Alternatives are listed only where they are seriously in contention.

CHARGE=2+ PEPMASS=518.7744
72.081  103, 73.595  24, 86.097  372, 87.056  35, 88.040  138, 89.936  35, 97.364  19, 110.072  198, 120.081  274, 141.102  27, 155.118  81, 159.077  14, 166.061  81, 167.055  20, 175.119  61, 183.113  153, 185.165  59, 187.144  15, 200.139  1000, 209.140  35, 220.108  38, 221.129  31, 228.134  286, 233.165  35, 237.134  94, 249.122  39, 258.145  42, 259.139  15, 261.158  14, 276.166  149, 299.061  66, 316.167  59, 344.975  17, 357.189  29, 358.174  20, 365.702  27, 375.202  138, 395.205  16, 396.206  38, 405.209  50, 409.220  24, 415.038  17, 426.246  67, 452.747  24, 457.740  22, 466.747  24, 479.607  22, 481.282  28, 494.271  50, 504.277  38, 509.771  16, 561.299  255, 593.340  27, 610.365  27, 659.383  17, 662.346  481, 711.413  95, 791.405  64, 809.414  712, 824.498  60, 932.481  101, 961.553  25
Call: NLFTGVETR
Confidence in the match: firm
Modified residues: none; Monoisotopic mass: 1035.5349 Da; Mass error: -0.6 ppm; Explained intensity: 71%; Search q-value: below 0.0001; Order not fixed by the main ion series: N1-L2
Marked peaks: 72.08 (V immonium), 86.10 (L/I immonium), 87.06 (a1), 120.08 (F immonium), 159.08 (internal TG), 175.12 (y1), 200.14 (a2), 221.13 (internal FT-CO), 228.13 (b2), 233.17 (internal LF-CO), 249.12 (internal FT), 258.15 (internal TGV), 259.14 (y2-NH3), 261.16 (internal LF), 276.17 (y2), 357.19 (b3-H2O), 358.17 (b3-NH3), 375.20 (b3), 396.21 (y7-H2O^2), 405.21 (y3), 452.75 (y8-H2O^2), 504.28 (y4), 509.77 (p-H2O^2), 561.30 (y5), 662.35 (y6), 791.41 (y7-H2O), 809.41 (y7)

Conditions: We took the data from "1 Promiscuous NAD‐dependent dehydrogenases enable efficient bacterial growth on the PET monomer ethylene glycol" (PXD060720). The sample comes from Paracoccus denitrificans SD1. Digestion of the proteins employed trypsin. Acquired on Orbitrap Exploris 480 with HCD.